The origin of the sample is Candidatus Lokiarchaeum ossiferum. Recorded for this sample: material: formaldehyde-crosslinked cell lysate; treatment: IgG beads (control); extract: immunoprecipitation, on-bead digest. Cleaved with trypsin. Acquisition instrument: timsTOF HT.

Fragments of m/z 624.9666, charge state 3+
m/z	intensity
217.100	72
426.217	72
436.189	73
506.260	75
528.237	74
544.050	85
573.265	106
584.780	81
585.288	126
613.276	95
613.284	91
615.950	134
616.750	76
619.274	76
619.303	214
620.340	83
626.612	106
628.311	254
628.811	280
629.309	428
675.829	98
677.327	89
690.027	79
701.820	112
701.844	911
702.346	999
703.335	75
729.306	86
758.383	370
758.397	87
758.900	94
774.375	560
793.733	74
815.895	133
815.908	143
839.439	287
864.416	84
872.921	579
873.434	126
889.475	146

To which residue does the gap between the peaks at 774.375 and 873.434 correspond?
Measured gap 99.059 versus residue mass 99.068: a match to valine (V).

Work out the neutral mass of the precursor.
Take the m/z, subtract 1.00728, multiply what remains by 3, and you get 1871.878 Da.

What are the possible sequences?
GANDLFSASHVPEEMLR
Match probability: 99%

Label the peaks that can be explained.
619.303 -> precursor-NH3+++ | 628.311 -> y_11++ | 628.811 -> y_11++ M+1 | 629.309 -> y_11++ M+2 | 677.327 -> y_5 | 701.844 -> y_12++ | 702.346 -> y_12++ M+1 | 758.383 -> y_13++ | 774.375 -> y_6 | 815.895 -> y_14++ | 864.416 -> y_15-NH3++ | 872.921 -> y_15++ | 873.434 -> y_7